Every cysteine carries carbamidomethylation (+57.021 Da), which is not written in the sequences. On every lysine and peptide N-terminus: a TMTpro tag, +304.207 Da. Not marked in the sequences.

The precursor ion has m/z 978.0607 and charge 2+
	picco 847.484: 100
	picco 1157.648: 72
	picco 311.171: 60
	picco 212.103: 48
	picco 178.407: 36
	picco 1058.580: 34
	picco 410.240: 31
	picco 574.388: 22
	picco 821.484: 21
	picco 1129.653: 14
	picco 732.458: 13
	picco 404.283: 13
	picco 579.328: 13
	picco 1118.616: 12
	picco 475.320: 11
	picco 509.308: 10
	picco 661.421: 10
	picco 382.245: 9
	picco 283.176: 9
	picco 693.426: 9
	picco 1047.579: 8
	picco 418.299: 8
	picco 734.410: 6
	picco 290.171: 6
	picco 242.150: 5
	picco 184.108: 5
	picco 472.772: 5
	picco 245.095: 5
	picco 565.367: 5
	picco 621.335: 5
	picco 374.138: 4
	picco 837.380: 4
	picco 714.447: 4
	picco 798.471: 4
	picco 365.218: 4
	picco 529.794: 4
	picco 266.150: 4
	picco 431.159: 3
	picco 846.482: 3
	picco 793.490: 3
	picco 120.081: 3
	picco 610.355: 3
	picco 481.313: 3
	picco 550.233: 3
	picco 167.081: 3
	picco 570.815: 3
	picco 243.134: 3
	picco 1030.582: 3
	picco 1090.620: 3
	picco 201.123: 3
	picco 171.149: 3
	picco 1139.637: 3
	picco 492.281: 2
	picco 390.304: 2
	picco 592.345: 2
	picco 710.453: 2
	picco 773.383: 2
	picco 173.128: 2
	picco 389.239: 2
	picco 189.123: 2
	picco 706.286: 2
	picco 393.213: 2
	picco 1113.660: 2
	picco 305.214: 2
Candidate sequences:
#1 VAVSADPNVPNVVVTGL - 0.99
Modified residues: only the fixed ones | Mass error: +0.4 ppm | Matched intensity: 69% | Backbone bonds with an ion: 11 of 16 | Taxon: Homo sapiens | Measured neutral mass: 1954.107 Da | Cleavage: one end was not made by the enzyme | Order taken from the database: P7-N8, P10-V13, G16-L17
Annotation:
847.484: b6
1157.648: b9
311.171: int PNV
212.103: int PN
1058.580: b8
410.240: int VPNV
574.388: b3
1129.653: a9
732.458: b5
404.283: b1
475.320: b2
509.308: int PNVVV
661.421: b4
290.171: y3
184.108: int PN-CO
621.335: int PNVPNV
714.447: b5-H2O
798.471: y8
610.355: int PNVVVT
1030.582: a8
1090.620: y11-H2O
201.123: int VT
1139.637: b9-H2O
173.128: int VT-CO
389.239: y4
189.123: y2
305.214: cleaved tag

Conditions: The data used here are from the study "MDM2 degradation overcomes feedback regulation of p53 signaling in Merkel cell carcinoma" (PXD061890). Source species: Homo sapiens. Cleaved with trypsin. Data were collected with HCD fragmentation on Orbitrap Fusion Lumos.